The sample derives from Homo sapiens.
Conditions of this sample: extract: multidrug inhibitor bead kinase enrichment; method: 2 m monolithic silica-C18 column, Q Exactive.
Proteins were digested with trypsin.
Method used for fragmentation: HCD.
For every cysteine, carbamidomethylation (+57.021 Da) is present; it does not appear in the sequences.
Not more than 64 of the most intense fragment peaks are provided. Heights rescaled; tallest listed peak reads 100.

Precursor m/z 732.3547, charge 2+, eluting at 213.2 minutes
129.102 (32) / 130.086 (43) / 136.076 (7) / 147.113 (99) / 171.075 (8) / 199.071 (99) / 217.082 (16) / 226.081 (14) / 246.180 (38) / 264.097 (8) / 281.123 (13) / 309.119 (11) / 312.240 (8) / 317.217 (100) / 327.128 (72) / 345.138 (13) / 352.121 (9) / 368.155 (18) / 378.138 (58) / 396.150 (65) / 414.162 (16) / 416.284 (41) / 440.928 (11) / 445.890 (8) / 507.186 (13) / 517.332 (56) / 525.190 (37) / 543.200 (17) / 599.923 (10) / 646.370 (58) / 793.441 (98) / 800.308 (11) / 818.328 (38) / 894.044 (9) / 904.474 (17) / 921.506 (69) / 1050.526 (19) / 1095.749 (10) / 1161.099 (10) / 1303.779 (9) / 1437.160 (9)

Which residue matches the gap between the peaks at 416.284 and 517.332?
A residue mass of 101.048, that of threonine (T), matches the observed gap of 101.048.

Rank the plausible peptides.
(pyro)-QNTSEQFETVAVK
Match probability: 0.99
Lower-ranked matches: none in contention

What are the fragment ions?
129.102 is y1-H2O, 130.086 is y1-NH3, 147.113 is y1, 199.071 is int(SE-H2O), 217.082 is int(SE), 226.081 is b2, 246.180 is y2, 309.119 is b3-H2O, 317.217 is y3, 327.128 is b3, 345.138 is int(SEQ), 396.150 is b4-H2O, 414.162 is b4, 416.284 is y4, 517.332 is y5, 525.190 is b5-H2O, 543.200 is b5, 646.370 is y6, 793.441 is y7, 800.308 is b7-H2O, 818.328 is b7, 904.474 is y8-NH3, 921.506 is y8

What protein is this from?
TGF-beta receptor type-2 (TGFBR2, P37173), residues 265 to 277.

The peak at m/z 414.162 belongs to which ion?
The m/z 414.162 peak is b4, meaning the first 4 residues (QNTS), charge 1+.